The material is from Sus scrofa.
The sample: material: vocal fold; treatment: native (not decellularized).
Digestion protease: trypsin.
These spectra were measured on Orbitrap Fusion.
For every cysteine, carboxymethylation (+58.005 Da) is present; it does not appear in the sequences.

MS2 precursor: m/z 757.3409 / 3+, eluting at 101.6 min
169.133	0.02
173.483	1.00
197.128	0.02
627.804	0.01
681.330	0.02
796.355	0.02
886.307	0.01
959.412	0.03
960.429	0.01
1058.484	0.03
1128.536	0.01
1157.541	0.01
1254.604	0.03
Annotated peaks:
681.330 → y6
796.355 → y7 +D
959.412 → y8 +Y
1058.484 → y9 +V
1157.541 → y10 +V
1254.604 → y11 +P
627.804 → y11^2
886.307 → b8-NH3
Rank 1: CWTDNGPAIPVVYDYGDAQK, probability 0.90
Modifications: only the fixed ones | Molecular formula: C101H144N24O34S | Calculated mass: 2268.9997 Da | Precursor mass error: +0.5 ppm | Matched intensity: 13% | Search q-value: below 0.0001 | Precursor neutral mass: 2269.001 Da | Order not shown by the fragments: C1-I9, Y15-K20